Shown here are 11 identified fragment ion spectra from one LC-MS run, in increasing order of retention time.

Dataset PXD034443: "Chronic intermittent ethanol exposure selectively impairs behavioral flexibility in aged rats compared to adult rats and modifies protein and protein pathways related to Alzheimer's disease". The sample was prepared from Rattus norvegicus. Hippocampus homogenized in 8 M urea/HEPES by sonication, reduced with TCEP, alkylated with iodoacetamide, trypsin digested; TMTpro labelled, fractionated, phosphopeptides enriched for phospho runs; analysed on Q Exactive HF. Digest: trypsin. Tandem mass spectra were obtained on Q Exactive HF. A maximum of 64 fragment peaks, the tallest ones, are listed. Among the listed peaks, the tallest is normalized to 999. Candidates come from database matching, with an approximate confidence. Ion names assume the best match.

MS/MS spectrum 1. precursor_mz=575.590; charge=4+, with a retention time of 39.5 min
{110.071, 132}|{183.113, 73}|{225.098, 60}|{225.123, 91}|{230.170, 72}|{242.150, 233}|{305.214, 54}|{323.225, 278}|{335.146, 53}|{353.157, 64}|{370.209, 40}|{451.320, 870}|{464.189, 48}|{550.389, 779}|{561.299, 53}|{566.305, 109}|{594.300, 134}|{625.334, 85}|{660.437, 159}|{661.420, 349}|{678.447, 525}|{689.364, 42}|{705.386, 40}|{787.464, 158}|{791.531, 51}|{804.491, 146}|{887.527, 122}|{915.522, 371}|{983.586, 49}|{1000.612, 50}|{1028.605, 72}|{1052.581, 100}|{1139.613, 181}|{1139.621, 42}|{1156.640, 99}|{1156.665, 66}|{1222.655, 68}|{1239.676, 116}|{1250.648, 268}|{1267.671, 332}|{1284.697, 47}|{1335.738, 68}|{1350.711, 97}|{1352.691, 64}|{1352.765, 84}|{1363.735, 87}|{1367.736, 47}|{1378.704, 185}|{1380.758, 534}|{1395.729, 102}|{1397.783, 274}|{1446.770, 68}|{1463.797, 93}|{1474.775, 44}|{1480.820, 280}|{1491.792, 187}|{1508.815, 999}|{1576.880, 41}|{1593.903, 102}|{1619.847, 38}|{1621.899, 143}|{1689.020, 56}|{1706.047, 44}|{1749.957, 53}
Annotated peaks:
451.320: y1
550.389: y2
678.447: y3
791.531: y4
1380.758: b10
1508.815: b11
1621.899: b12
1749.957: b13
660.437: y3-H2O
661.420: y3-NH3
1363.735: b10-NH3
1491.792: b11-NH3
1352.765: a10
1480.820: a11
1593.903: a12
225.098: internal-SH
242.150: internal-QI
335.146: internal-QSH-H2O
353.157: internal-QSH
370.209: internal-QIQ
110.071: imm H
305.214: tag ion
Ranked matches:
- [TMTpro]-LQQSHPLSANQIQVK[TMTpro]	fairly high, 90%
PTMs: a TMTpro tag on the N-terminus and a TMTpro tag on K15
Molecular formula: C89[13C]14H173N25[15N]4O29
Calculated monoisotopic mass: 2298.3305 Da
Stretches of unproven order: L1-N10

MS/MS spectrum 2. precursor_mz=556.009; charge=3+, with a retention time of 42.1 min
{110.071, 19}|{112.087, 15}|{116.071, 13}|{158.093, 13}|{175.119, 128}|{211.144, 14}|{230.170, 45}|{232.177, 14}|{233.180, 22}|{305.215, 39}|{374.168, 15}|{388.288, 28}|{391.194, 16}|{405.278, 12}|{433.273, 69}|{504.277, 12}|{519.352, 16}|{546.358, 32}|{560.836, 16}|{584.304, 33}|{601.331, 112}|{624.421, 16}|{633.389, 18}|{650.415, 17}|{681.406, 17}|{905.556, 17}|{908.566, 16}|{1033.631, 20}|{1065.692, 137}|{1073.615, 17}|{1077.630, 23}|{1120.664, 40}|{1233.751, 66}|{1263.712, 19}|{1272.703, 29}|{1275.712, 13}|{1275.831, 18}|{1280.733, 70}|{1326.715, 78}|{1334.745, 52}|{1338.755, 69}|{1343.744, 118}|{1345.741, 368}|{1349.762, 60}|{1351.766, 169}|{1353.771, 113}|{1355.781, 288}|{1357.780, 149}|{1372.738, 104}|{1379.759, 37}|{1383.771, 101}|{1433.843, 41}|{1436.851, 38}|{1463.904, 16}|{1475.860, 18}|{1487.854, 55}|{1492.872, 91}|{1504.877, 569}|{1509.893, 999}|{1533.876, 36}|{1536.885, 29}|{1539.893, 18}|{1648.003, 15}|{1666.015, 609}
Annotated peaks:
175.119: y1
391.194: y3
504.277: y4
601.331: y5
1033.631: y6
1120.664: y7
560.836: y7 2+
1233.751: y8
433.273: b1
546.358: b2
633.389: b3
1065.692: b4
1275.831: b6
158.093: y1-NH3
374.168: y3-NH3
584.304: y5-NH3
405.278: a1
1666.015: precursor
112.087: imm R-NH3
305.215: tag ion
Ranked matches:
- [TMTpro]-QLSK[TMTpro]PLSER	fairly high, 90%
PTMs: a TMTpro tag on the N-terminus and a TMTpro tag on K4
Molecular formula: C61[13C]14H130N16[15N]4O21
Calculated monoisotopic mass: 1665.0070 Da
From protein: Phosphofurin acidic cluster sorting protein 1 (Pacs1, O88588)
Organism: Rattus norvegicus
Stretches of unproven order: S7-E8

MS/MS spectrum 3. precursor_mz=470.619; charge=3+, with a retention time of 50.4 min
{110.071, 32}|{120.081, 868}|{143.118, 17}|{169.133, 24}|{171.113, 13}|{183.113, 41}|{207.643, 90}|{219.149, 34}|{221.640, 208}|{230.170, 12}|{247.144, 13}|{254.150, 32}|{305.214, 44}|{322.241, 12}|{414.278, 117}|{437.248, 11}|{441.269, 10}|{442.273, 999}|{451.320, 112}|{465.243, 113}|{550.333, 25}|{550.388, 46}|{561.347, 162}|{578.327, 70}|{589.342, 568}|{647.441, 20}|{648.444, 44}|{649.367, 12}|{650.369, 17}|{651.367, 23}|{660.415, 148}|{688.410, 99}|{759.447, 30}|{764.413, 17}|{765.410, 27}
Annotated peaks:
451.320: y1
550.388: y2
647.441: y3
465.243: b1
578.327: b2
649.367: b3
437.248: a1
550.333: a2
305.214: tag ion
Ranked matches:
- [TMTpro]-C[Carbamidomethyl]IANPVK[TMTpro]	fairly high, 90%
PTMs: a TMTpro tag on the N-terminus, carbamidomethylation on C1 and a TMTpro tag on K7
Molecular formula: C50[13C]14H110N12[15N]4O16S
Calculated monoisotopic mass: 1408.8358 Da
From protein: Isoaspartyl peptidase/L-asparaginase (Asrgl1, Q8VI04)
Organism: Rattus norvegicus
Stretches of unproven order: none

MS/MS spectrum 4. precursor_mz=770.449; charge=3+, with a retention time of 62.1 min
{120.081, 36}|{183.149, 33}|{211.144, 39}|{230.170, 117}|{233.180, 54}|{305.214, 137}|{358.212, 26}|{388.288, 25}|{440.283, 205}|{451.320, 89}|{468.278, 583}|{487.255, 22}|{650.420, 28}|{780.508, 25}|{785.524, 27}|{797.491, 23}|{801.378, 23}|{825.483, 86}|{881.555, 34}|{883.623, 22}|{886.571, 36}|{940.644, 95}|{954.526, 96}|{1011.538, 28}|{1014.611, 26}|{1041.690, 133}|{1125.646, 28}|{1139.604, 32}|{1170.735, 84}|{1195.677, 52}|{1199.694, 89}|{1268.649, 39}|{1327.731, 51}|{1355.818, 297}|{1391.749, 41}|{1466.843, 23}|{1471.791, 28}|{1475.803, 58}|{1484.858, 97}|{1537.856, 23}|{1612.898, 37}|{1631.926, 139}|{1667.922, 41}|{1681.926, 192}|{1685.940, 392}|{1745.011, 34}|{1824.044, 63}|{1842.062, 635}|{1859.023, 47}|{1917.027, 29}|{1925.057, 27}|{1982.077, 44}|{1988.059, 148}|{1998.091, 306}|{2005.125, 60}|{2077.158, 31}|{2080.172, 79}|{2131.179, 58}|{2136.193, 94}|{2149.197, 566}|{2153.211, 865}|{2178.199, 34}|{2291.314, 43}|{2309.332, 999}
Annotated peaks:
451.320: y1
883.623: y2
940.644: y3
1041.690: y4
1170.735: y5
1355.818: y7
1484.858: y8
1631.926: y9
1745.011: y10
1842.062: y11
468.278: b1
825.483: b4
954.526: b5
1011.538: b6
1139.604: b7
1268.649: b8
1859.023: b11
1466.843: y8-H2O
1824.044: y11-H2O
440.283: a1
650.420: a3
797.491: a4
2309.332: precursor
358.212: internal-PLF
487.255: internal-PLFE
120.081: imm F
305.214: tag ion
Ranked matches:
- [TMTpro]-YPLFEGQETGK[TMTpro]K[TMTpro]	high, 99%
PTMs: a TMTpro tag on the N-terminus, a TMTpro tag on K11 and a TMTpro tag on K12
Molecular formula: C88[13C]21H172N18[15N]6O29
Calculated monoisotopic mass: 2308.3249 Da
From protein: Glycine--tRNA ligase (Gars1, Q5I0G4)
Organism: Rattus norvegicus
Stretches of unproven order: none

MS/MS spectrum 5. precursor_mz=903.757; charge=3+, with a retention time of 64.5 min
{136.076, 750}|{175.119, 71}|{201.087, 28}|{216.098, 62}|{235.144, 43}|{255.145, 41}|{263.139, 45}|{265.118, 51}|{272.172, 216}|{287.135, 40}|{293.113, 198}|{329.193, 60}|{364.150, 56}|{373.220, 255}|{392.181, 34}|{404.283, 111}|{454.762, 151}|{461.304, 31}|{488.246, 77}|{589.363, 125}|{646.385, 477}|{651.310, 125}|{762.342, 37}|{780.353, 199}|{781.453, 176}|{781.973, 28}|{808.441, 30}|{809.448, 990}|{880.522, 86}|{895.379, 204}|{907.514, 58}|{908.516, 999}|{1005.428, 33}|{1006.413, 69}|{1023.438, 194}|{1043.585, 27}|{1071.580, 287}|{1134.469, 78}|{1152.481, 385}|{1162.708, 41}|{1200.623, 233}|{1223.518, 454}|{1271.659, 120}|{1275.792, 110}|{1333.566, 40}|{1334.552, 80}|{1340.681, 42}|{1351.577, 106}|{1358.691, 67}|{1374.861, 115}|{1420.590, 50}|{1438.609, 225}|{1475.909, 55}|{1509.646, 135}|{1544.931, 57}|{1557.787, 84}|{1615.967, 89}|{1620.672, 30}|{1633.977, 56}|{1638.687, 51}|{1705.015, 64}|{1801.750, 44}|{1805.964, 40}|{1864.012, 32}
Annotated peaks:
175.119: y1
272.172: y2
373.220: y3
488.246: y4
651.310: y5
780.353: y6
895.379: y7
1023.438: y8
1152.481: y9
1223.518: y10
1351.577: y11
1438.609: y12
1509.646: y13
1638.687: y14
1801.750: y15
404.283: b1
461.304: b2
589.363: b3
646.385: b4
809.448: b5
908.516: b6
1071.580: b7
1200.623: b8
1271.659: b9
1358.691: b10
1557.787: b12
255.145: y2-NH3
762.342: y6-H2O
1005.428: y8-H2O
1006.413: y8-NH3
1134.469: y9-H2O
1333.566: y11-H2O
1334.552: y11-NH3
1420.590: y12-H2O
1620.672: y14-H2O
1340.681: b10-H2O
781.453: a5
880.522: a6
1043.585: a7
201.087: internal-EA
216.098: internal-SQ
235.144: internal-YV-CO
263.139: internal-YV
265.118: internal-YE-CO
287.135: internal-ASQ
293.113: internal-YE
364.150: internal-YEA
392.181: internal-VYE
136.076: imm Y
Ranked matches:
- [TMTpro]-VGQGYVYEASQAEQDEYDTPR	high, 99%
PTMs: a TMTpro tag on the N-terminus
Molecular formula: C111[13C]7H174N28[15N]2O43
Calculated monoisotopic mass: 2708.2527 Da
From protein: Breast cancer anti-estrogen resistance protein 1 (Bcar1, Q63767)
Organism: Rattus norvegicus
Stretches of unproven order: none

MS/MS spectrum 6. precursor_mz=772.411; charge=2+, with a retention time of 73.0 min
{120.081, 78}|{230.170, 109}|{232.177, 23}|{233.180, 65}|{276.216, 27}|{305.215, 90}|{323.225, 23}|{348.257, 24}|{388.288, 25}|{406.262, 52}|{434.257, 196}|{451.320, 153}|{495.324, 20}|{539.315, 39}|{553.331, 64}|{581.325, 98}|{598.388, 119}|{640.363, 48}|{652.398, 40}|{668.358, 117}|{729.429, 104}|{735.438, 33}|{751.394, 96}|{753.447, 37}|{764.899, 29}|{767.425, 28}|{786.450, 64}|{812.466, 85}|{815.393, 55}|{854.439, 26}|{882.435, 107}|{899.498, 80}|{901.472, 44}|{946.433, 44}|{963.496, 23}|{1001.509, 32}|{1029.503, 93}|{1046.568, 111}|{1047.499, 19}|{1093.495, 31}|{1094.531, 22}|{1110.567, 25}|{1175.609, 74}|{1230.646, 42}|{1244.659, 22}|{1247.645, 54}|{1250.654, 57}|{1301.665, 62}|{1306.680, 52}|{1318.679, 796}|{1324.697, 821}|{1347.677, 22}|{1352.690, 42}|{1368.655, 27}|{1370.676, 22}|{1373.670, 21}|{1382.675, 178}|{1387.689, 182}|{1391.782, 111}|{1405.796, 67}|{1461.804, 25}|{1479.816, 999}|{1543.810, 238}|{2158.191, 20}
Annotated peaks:
451.320: y1
598.388: y2
729.429: y3
963.496: y5
1110.567: y6
434.257: b1
581.325: b2
668.358: b3
815.393: b4
946.433: b5
1093.495: b6
812.466: y4-CH4SO
899.498: y5-CH4SO
1046.568: y6-CH4SO
751.394: b4-CH4SO
882.435: b5-CH4SO
1029.503: b6-CH4SO
406.262: a1
553.331: a2
640.363: a3
1543.810: precursor
120.081: imm F
305.215: tag ion
Ranked matches:
- [TMTpro]-EFSM[Oxidation]MFK[TMTpro]	high, 99%
PTMs: a TMTpro tag on the N-terminus, oxidation on M4 and a TMTpro tag on K7
Molecular formula: C58[13C]14H112N10[15N]4O18S2
Calculated monoisotopic mass: 1542.8072 Da
Stretches of unproven order: none

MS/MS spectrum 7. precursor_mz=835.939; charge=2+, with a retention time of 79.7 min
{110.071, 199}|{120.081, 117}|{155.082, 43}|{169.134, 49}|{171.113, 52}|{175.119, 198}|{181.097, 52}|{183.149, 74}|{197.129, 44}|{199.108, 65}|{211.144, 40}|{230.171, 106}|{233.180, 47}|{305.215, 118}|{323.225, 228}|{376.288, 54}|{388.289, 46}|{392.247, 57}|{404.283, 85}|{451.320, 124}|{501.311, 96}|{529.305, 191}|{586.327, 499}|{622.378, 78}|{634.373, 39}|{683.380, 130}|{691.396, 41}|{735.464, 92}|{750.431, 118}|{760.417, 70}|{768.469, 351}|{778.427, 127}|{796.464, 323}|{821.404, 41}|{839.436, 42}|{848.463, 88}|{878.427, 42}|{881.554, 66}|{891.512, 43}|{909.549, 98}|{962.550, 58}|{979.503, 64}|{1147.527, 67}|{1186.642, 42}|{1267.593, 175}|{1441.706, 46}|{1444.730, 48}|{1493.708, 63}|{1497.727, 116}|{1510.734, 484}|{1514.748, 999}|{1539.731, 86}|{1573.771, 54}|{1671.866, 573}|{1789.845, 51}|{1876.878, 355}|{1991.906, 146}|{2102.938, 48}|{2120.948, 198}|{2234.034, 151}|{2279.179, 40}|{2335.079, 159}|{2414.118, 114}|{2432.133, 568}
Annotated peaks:
175.119: y1
1267.593: y11
404.283: b1
848.463: b5
979.503: b6
376.288: a1
120.081: imm F
305.215: tag ion
Ranked matches:
- [TMTpro]-VGMQQMFALGER	fairly high, 90%
PTMs: a TMTpro tag on the N-terminus
Molecular formula: C66[13C]7H120N18[15N]2O20S2
Calculated monoisotopic mass: 1669.8605 Da
From protein: Lysophosphatidic acid phosphatase type 6 (Acp6, F6Q1U6)
Organism: Rattus norvegicus
Stretches of unproven order: G2-Q5, F7-E11

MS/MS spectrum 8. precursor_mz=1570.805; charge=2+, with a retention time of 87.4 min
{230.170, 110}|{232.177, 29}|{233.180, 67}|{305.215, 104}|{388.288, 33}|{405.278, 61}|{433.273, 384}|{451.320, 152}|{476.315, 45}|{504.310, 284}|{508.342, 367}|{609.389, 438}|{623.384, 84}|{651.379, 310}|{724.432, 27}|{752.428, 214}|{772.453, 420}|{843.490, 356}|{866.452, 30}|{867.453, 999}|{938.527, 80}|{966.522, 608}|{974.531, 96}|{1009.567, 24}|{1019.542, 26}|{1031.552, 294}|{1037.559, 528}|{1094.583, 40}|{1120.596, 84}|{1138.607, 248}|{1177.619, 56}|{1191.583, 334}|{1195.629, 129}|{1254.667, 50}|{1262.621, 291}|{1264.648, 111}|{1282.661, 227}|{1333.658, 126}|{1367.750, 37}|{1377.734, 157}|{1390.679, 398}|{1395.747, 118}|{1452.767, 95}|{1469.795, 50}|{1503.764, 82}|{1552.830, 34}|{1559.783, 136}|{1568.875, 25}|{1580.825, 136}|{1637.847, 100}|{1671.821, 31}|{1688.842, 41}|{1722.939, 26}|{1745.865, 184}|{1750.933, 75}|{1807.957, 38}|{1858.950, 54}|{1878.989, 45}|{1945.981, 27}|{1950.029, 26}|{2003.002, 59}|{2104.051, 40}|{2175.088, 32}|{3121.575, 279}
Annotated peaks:
451.320: y1
508.342: y2
609.389: y3
772.453: y4
843.490: y5
974.531: y6
1031.552: y7
1191.583: y8
1262.621: y9
1333.658: y10
1390.679: y11
1503.764: y12
1688.842: y14
1745.865: y15
1858.950: y16
1945.981: y17
2003.002: y18
2104.051: y19
2175.088: y20
433.273: b1
504.310: b2
651.379: b3
752.428: b4
867.453: b5
966.522: b6
1037.559: b7
1138.607: b8
1195.629: b9
1282.661: b10
1395.747: b11
1452.767: b12
1580.825: b13
1637.847: b14
1750.933: b15
1807.957: b16
1878.989: b17
1950.029: b18
1671.821: y14-NH3
1019.542: b7-H2O
1120.596: b8-H2O
1177.619: b9-H2O
1264.648: b10-H2O
1377.734: b11-H2O
405.278: a1
476.315: a2
623.384: a3
724.432: a4
938.527: a6
1009.567: a7
1254.667: a10
1367.750: a11
1552.830: a13
1722.939: a15
305.215: tag ion
Ranked matches:
- [TMTpro]-QAFTDVATGSLGQGLGAAC[Carbamidomethyl]GMAYTGK[TMTpro]	high, 99%
PTMs: a TMTpro tag on the N-terminus, carbamidomethylation on C19 and a TMTpro tag on K26
Molecular formula: C123[13C]14H220N32[15N]4O43S2
Calculated monoisotopic mass: 3139.5928 Da
From protein: Transketolase (Tkt, P50137)
Organism: Rattus norvegicus
Stretches of unproven order: none

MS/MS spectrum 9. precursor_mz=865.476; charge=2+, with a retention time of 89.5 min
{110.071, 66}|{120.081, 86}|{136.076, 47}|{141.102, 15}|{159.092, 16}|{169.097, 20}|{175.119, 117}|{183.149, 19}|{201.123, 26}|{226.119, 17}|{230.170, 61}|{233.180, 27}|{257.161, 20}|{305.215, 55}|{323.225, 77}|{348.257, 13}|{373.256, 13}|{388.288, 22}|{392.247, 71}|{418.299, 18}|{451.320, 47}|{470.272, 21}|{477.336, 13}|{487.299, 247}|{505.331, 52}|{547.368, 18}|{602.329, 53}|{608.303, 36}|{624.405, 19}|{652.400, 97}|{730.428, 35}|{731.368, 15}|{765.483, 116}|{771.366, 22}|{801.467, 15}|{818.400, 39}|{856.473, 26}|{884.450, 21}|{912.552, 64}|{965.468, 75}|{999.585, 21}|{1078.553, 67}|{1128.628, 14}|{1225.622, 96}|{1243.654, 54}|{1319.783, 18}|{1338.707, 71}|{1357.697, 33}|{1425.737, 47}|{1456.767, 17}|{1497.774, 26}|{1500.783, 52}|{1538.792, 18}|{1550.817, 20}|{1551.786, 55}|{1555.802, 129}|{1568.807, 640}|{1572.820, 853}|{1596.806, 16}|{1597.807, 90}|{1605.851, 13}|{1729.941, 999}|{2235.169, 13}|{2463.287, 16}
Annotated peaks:
175.119: y1
373.256: y3
487.299: y4
602.329: y5
731.368: y6
818.400: y7
965.468: y8
1078.553: y9
1225.622: y10
1338.707: y11
392.247: b1
505.331: b2
652.400: b3
765.483: b4
912.552: b5
999.585: b6
1128.628: b7
1243.654: b8
1357.697: b9
1456.767: b10
257.161: y2-NH3
470.272: y4-NH3
477.336: a2
624.405: a3
856.473: precursor-H2O 2+
1729.941: precursor
120.081: imm F
305.215: tag ion
Ranked matches:
- [TMTpro]-SLFLFSEDNVVR	high, 99%
PTMs: a TMTpro tag on the N-terminus
Molecular formula: C73[13C]7H125N17[15N]2O23
Calculated monoisotopic mass: 1728.9371 Da
From protein: Voltage-dependent P/Q-type calcium channel subunit alpha-1A (Cacna1a, P54282)
Organism: Rattus norvegicus
Stretches of unproven order: none

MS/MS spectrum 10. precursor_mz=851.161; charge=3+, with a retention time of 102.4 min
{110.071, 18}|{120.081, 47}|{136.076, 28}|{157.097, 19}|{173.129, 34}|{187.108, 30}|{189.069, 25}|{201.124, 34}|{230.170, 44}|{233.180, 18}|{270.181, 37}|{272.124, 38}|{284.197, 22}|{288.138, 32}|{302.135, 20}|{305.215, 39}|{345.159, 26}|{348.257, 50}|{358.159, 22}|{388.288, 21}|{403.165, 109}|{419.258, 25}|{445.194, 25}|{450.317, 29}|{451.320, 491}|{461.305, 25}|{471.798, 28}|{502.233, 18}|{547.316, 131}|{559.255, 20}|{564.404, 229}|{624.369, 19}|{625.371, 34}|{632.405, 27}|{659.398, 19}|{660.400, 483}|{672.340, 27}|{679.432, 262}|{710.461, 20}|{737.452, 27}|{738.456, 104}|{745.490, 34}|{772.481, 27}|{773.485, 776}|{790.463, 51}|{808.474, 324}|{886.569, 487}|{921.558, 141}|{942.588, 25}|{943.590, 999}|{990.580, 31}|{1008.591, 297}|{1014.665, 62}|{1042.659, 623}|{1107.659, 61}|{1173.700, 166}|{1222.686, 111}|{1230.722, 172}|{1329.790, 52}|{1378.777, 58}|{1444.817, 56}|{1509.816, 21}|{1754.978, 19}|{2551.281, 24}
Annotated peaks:
451.320: y1
564.404: y2
679.432: y3
808.474: y4
921.558: y5
1008.591: y6
1107.659: y7
1222.686: y8
1378.777: y10
1509.816: y11
419.258: b1
547.316: b2
660.400: b3
773.485: b4
886.569: b5
943.590: b6
1042.659: b7
1173.700: b8
1230.722: b9
1329.790: b10
1444.817: b11
790.463: y4-H2O
990.580: y6-H2O
632.405: a3
745.490: a4
1014.665: a7
157.097: internal-GV
173.129: internal-SL-CO
187.108: internal-VS
189.069: internal-MG
201.124: internal-SL
270.181: internal-LGV
272.124: internal-GVD
284.197: internal-ILG
288.138: internal-GVM
302.135: internal-DVS
345.159: internal-GVMG
358.159: internal-LED
403.165: internal-MGVD
445.194: internal-SLED
305.215: tag ion
Ranked matches:
- [TMTpro]-NQLILGVMGVDVSLEDIK[TMTpro]	high, 99%
PTMs: a TMTpro tag on the N-terminus and a TMTpro tag on K18
Molecular formula: C101[13C]14H197N23[15N]4O34S
Calculated monoisotopic mass: 2550.4588 Da
From protein: Voltage-dependent calcium channel subunit alpha-2/delta-1 (Cacna2d1, P54290)
Organism: Rattus norvegicus
Stretches of unproven order: none

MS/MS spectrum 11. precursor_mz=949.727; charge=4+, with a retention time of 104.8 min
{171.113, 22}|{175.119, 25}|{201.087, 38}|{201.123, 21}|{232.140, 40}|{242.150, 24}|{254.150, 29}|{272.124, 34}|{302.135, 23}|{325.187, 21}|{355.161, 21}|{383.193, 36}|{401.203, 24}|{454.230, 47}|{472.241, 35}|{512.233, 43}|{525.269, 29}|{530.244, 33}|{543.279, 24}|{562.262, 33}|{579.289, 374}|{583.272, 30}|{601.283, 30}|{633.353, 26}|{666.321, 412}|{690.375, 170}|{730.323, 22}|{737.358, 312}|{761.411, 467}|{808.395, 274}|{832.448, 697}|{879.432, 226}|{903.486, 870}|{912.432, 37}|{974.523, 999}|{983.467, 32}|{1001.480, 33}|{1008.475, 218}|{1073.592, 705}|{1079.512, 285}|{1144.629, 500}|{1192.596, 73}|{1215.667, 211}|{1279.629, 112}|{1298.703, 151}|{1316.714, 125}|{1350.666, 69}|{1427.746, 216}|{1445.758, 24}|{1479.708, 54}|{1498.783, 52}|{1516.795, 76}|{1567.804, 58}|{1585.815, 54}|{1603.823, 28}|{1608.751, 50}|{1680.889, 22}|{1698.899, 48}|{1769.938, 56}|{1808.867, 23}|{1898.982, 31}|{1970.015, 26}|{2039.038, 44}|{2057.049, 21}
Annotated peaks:
175.119: y1
232.140: y2
579.289: y5
666.321: y6
737.358: y7
808.395: y8
879.432: y9
1008.475: y10
1079.512: y11
1192.596: y12
1279.629: y13
1350.666: y14
1479.708: y15
1608.751: y16
1808.867: y18
633.353: b4
690.375: b5
761.411: b6
832.448: b7
903.486: b8
974.523: b9
1073.592: b10
1144.629: b11
1215.667: b12
1316.714: b13
1445.758: b14
1516.795: b15
1603.823: b16
562.262: y5-NH3
1298.703: b13-H2O
1427.746: b14-H2O
1498.783: b15-H2O
1585.815: b16-H2O
1698.899: b17-H2O
1769.938: b18-H2O
1898.982: b19-H2O
1970.015: b20-H2O
2057.049: b21-H2O
171.113: internal-AV
201.087: internal-EA
201.123: internal-SL
242.150: internal-AAV
272.124: internal-AEA
302.135: internal-ATE
401.203: internal-EASL
Ranked matches:
- [TMTpro]-AEAGGAAAAVAATEASLAEASLEEASLAEAAASPSYGR	high, 99%
PTMs: a TMTpro tag on the N-terminus
Molecular formula: C154[13C]7H260N42[15N]2O61
Calculated monoisotopic mass: 3794.8771 Da
From protein: Poly(A) binding protein, cytoplasmic 1-like 2A (Pabpc1l2b, A0A8I5ZSJ2)
Organism: Rattus norvegicus
Stretches of unproven order: A1-G4, L17-A20, S21-L22, P34-Y36